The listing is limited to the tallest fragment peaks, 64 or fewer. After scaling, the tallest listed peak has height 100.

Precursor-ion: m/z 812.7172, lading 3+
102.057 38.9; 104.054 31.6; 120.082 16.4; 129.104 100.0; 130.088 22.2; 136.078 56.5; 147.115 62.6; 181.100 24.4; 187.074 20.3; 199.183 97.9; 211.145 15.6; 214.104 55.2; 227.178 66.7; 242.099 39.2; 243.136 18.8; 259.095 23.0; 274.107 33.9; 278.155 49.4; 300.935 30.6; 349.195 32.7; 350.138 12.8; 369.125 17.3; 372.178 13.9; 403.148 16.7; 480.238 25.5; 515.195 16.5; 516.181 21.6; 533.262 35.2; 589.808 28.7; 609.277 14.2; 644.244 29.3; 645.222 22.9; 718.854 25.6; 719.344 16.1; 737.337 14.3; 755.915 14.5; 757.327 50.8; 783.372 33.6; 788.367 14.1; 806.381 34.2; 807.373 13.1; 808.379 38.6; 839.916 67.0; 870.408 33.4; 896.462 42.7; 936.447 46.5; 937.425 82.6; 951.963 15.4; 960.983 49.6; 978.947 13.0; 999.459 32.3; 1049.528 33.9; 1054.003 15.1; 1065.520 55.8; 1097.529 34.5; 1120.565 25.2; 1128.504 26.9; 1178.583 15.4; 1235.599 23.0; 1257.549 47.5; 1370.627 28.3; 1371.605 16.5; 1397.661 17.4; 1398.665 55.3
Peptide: [-17.0265]-QMSGEEILEEEIKEAQEMAMK
Conf.: confident
Modifications: cyclisation to pyroglutamate on the N-terminus; Calculated monoisotopic mass: 2435.0906 Da; Share of listed intensity explained: 64%; Bonds covered: 17 of 20; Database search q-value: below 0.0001; Stretches of unproven order: Q1-M2, G4-E5
Fragment ions: y1 = 147.12 | y2 = 278.16 | y3 = 349.20 | y4 = 480.24 | y5 = 609.28 | y6 = 737.34 | y7 = 808.38 | y8 = 937.43 | y9 = 1065.52 | y9++ = 533.26 | y10 = 1178.58 | y10++ = 589.81 | y12++ = 718.85 | y13++ = 783.37 | y14++ = 839.92 | y15++ = 896.46 | y16++ = 960.98 | y18++ = 1054.00 | y19++ = 1097.53 | b5 = 516.18 | b6 = 645.22 | b12 = 1371.61 | b17++ = 978.95 | y1-H2O = 129.10 | y1-NH3 = 130.09 | y6-H2O = 719.34 | y16-H2O++ = 951.96 | b4-H2O = 369.13 | b14-NH3++ = 806.38 | internal-GE = 187.07 | internal-IL-CO = 199.18 | internal-IL = 227.18 | internal-EI = 243.14 | internal-EE = 259.10 | internal-SGE = 274.11 | internal-EEI = 372.18 | internal-SGEE = 403.15 | immonium E = 102.06 | immonium M = 104.05

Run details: Enzymatic digestion was performed using trypsin. For these measurements the instrument was Q Exactive HF-X and fragmentation was done by HCD.